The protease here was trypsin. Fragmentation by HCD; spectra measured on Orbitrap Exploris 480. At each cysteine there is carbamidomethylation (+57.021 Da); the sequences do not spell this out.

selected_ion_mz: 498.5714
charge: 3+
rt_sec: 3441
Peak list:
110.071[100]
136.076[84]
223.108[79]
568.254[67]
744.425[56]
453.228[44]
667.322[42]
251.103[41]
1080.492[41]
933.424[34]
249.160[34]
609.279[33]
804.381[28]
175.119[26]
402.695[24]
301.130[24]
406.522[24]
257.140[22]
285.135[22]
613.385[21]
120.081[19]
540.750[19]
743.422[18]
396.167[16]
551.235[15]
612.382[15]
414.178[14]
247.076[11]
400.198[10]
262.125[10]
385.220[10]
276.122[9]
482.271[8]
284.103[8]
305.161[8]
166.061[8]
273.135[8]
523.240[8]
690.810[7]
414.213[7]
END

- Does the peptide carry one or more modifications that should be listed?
  No modification to report.

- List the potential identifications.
  LYHFEHVDMFR 0.99

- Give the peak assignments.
  110.071 imm. H | 120.081 imm. F | 136.076 imm. Y | 175.119 y1 | 247.076 DM internal | 249.160 a2 | 257.140 HF-CO internal | 273.135 YH-CO internal | 285.135 HF internal | 301.130 YH internal | 305.161 y2-NH3 | 396.167 HFE-H2O internal | 402.695 y6^2 | 406.522 y9^3 | 414.178 HFE internal | 414.213 b3 | 453.228 y3 | 540.750 y8^2 | 551.235 HFEH internal | 568.254 y4 | 609.279 y9^2 | 667.322 y5 | 690.810 y10^2 | 804.381 y6 | 933.424 y7 | 1080.492 y8